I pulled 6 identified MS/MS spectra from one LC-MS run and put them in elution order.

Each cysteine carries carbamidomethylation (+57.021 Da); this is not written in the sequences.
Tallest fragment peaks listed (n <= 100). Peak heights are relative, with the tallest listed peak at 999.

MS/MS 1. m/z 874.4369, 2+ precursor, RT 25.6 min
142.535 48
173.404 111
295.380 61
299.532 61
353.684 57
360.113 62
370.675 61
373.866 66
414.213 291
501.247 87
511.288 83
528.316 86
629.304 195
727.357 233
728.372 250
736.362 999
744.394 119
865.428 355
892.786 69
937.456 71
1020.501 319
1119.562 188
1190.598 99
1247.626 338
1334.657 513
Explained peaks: y5 at 528.32, y7 at 744.39, y9 at 1020.50, y10 at 1119.56, y11 at 1190.60, y12 at 1247.63, y13 at 1334.66, y14^2 at 736.36, b3 at 414.21, b4 at 501.25, b6 at 629.30, b7 at 728.37, y5-NH3 at 511.29, y7-NH3 at 727.36, parent-H2O^2 at 865.43
Rank 1: YLHSGAVFQ(+0.98)TDQGPVK 0.95

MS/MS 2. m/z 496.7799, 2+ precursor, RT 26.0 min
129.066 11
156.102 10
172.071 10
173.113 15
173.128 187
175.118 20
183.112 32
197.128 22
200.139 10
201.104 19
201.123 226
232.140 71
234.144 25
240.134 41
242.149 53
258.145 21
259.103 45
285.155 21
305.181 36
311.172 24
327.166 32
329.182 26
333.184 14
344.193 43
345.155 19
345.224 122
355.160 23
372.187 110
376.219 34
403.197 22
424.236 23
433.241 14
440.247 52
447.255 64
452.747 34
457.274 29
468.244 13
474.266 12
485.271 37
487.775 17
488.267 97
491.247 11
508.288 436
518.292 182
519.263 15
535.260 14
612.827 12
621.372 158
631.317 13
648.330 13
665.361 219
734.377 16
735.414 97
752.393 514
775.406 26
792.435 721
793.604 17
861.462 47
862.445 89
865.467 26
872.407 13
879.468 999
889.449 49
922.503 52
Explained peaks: y1 at 175.12, y2 at 232.14, y3 at 345.22, y4 at 508.29, y5 at 621.37, y6 at 735.41, y7 at 792.44, y8 at 879.47, b2 at 201.12, b3 at 258.15, b4 at 372.19, b5 at 485.27, b6 at 648.33, y7-NH3 at 775.41, y8-H2O at 861.46, y8-NH3 at 862.45, b2-H2O at 183.11, b3-H2O at 240.13, b4-NH3 at 355.16, b5-NH3 at 468.24, a2 at 173.13, a4 at 344.19, a5 at 457.27, parent-H2O^2 at 487.78, parent-NH3^2 at 488.27, int. GN at 172.07, int. SGN at 259.10, int. GNI at 285.16
Rank 1: ISGNIYLGR 0.99

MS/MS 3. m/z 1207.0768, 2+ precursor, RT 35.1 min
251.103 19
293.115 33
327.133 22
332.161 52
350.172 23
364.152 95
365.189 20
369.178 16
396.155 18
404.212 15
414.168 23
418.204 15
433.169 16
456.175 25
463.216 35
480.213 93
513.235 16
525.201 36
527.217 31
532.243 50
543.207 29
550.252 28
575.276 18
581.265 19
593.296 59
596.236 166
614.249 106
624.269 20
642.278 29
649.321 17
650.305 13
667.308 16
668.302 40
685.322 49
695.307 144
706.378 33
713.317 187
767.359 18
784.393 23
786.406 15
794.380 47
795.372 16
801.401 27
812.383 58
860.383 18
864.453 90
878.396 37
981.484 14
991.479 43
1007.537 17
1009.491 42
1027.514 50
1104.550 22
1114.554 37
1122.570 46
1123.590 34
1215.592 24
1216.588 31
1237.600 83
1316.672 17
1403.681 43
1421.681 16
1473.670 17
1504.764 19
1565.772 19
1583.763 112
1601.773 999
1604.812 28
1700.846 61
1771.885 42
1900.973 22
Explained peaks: y3 at 365.19, y4 at 480.21, y5 at 593.30, y6 at 706.38, y8 at 864.45, y9 at 1027.51, y10 at 1114.55, y11 at 1215.59, y13 at 1403.68, y15 at 1601.77, y16 at 1700.85, y17 at 1771.89, b3 at 350.17, b4 at 513.24, b5 at 642.28, b6 at 713.32, b7 at 812.38, y12-NH3^2 at 650.31, y15-H2O at 1583.76, b3-H2O at 332.16, b5-H2O at 624.27, b6-H2O at 695.31, b7-H2O at 794.38, a6 at 685.32, a7 at 784.39, int. SY at 251.10, int. YQ(+0.98) at 293.12, int. YY at 327.13, int. YQ(+0.98)A at 364.15, int. SYY-H2O at 396.16, int. SYY at 414.17, int. YYQ(+0.98) at 456.18, int. YQ(+0.98)AV at 463.22, int. YYQ(+0.98)A at 527.22, int. SYYQ(+0.98) at 543.21, y11 isotope at 1216.59
Rank 1: VSYYQ(+0.98)AVPTSTTSYGTIIN(+0.98)SMK 0.99

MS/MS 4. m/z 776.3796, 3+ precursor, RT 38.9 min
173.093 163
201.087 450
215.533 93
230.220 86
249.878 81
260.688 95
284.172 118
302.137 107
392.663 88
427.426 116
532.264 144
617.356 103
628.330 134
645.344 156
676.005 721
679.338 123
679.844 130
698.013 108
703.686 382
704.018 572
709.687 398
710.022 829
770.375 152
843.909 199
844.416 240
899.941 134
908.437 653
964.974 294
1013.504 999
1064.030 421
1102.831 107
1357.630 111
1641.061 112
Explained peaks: y2 at 284.17, y11^2 at 679.34, y14^2 at 843.91, y15^2 at 908.44, y16^2 at 964.97, y17^2 at 1013.50, y17^3 at 676.01, y18^2 at 1064.03, y18^3 at 709.69, b2 at 201.09, b3 at 302.14, a2 at 173.09, parent-H2O^3 at 770.38, y11^2 isotope at 679.84, y18^3 isotope at 710.02, y14^2 isotope at 844.42
Rank 1: AETPIEETVYTMHELVAEHK 0.90

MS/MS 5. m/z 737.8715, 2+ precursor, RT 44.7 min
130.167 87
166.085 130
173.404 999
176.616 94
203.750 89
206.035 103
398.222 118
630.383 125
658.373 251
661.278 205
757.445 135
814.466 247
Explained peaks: y1 at 166.09, y6 at 661.28, b3 at 398.22, b5 at 658.37, b6 at 757.45, b7 at 814.47, a5 at 630.38
Rank 1: LFHLFVGPPADDF 0.90

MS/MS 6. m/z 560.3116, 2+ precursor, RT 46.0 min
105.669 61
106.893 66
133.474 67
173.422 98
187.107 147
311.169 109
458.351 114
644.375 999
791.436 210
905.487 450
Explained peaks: y6 at 644.38, y7 at 791.44, y8 at 905.49, b3-H2O at 311.17
Rank 1: LTNFPTIASR 0.90

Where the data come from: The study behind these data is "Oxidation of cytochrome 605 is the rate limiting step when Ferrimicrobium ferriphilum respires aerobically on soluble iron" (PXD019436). The sample comes from Ferrimicrobium acidiphilum DSM 19497. Conditions of this sample: strain: DSM 19497; material: cells. Protein digestion was performed with trypsin. Data were collected with HCD fragmentation on Orbitrap Fusion.